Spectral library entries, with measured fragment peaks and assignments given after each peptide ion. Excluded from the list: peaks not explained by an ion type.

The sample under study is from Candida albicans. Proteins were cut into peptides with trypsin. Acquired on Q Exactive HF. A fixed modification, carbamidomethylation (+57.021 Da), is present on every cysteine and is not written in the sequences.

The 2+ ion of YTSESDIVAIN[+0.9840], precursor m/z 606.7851
136.0755	100	immonium Y
237.1234	17	a2
247.1285	89	y2
265.1184	25	b2
318.1674	10	y3
665.2412	20	b6-H2O
683.2510	40	b6
768.3405	17	a7
778.3254	47	b7-H2O
796.3326	74	b7
877.3932	17	b8-H2O
895.4028	42	b8
948.4310	22	b9-H2O
966.4418	21	b9
Estimated confidence: 0.98